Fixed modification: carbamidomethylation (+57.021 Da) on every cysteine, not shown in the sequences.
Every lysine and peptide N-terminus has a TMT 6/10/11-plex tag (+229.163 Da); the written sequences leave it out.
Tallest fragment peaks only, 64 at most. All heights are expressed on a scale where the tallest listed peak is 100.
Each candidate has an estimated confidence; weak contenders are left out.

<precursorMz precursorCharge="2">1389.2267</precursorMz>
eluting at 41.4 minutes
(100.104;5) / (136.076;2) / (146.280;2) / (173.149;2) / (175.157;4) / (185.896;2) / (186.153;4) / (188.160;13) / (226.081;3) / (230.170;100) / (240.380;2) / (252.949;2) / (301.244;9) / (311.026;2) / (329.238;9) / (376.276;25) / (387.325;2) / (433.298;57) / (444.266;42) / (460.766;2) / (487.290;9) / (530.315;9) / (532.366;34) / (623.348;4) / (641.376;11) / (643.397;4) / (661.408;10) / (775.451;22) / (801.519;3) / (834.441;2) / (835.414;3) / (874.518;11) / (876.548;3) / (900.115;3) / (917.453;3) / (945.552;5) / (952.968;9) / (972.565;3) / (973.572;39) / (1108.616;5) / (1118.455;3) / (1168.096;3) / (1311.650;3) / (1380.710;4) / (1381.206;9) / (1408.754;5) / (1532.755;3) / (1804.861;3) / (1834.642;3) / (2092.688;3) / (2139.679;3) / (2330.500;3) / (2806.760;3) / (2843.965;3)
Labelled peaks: 376.276 y1 | 433.298 y2 | 532.366 y3 | 661.408 y4 | 775.451 y5 | 874.518 y6 | 945.552 y7 | 1108.616 y8 | 1532.755 y11 | 1804.861 y14 | 329.238 b1 | 444.266 b2 | 801.519 b3 | 973.572 b5 | 1408.754 b9 | 835.414 b11^2+ | 643.397 y4-H2O | 301.244 a1 | 1380.710 precursor-NH3^2+ | 530.315 int. DKG | 136.076 immonium Y | 230.170 tag ion | 1381.206 precursor-NH3^2+ 13C
Likeliest peptide: VDKGDSGQYTCYAVNEVGK (confidence 99%)
Modifications: only the fixed ones
Theoretical neutral mass: 2776.4310 Da
Precursor mass error: +2.8 ppm
Share of listed intensity explained: 78%
Cleavages seen: 14 of 18

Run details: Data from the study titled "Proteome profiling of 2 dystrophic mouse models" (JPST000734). organism=Mus musculus. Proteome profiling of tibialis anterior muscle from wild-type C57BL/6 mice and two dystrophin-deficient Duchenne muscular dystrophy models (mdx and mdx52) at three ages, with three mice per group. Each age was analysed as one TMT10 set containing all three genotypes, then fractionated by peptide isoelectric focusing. Proteins were digested with trypsin. Fragmentation: HCD; instrument: Q Exactive.